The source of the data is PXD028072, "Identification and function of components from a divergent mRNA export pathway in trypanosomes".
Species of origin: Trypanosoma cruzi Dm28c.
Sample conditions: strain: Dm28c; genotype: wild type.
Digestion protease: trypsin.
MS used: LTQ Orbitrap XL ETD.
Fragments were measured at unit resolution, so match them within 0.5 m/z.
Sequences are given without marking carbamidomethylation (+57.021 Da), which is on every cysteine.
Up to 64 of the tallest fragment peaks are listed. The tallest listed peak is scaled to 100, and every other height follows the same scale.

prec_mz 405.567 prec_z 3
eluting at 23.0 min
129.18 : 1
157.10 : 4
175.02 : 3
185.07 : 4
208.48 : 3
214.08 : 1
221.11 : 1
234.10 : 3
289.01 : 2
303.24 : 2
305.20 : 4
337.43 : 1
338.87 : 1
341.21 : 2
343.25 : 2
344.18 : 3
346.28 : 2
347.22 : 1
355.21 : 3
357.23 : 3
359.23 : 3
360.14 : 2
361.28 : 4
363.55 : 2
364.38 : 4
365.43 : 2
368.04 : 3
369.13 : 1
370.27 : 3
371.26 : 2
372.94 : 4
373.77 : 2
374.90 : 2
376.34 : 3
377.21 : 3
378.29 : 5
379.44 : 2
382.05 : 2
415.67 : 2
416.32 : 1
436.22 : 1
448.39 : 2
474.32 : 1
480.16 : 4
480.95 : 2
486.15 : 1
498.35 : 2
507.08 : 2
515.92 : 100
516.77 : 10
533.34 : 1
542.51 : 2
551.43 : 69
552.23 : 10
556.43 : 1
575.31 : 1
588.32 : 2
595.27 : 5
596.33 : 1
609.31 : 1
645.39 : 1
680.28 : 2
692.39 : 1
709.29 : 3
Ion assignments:
m/z 175.02: y1 +R
m/z 303.24: y2 +K
m/z 515.92: y8(2+)
m/z 551.43: y9(2+) +A
m/z 185.07: b2 +IA
Rank 1: IAAEREEIKR - 50%; alternatively IAAEREELKR - 50%
The sequence fits with Ile and with Leu.